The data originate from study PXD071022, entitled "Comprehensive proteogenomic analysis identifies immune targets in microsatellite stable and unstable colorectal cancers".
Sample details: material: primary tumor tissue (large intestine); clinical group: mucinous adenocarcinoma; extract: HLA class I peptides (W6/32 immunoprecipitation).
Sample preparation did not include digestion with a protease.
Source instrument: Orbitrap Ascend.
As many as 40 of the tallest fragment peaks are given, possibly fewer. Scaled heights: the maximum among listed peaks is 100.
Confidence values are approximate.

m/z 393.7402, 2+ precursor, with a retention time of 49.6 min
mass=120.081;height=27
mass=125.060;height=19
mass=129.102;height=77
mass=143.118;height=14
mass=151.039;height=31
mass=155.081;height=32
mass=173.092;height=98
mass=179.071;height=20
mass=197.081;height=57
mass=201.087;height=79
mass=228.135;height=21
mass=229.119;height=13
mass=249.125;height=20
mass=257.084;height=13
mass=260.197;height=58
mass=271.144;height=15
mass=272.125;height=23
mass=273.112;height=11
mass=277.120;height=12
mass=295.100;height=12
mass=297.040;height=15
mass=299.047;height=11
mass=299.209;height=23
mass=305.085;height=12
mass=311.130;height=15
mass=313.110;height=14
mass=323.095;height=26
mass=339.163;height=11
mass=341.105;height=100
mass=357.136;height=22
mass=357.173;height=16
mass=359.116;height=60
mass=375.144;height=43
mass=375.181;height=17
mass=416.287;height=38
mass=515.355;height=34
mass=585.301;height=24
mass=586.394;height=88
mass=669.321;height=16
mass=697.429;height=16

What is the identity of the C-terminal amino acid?
Leucine or isoleucine (L/I).

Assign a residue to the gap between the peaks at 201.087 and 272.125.
Gap: 71.038 | Match: alanine (A) | Residue mass: 71.037

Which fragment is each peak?
260.197 -> y2 +KI, 416.287 -> y4 +GV, 515.355 -> y5 +V, 586.394 -> y6 +A, 201.087 -> b2 +AE, 272.125 -> b3 +A, 697.429 -> y7-H2O, 173.092 -> a2, 228.135 -> int. AVG

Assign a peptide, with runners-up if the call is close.
- AEAVGVKI, probability 95%

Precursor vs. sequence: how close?
The error is +1.5 ppm, given a calculated m/z of 393.7396.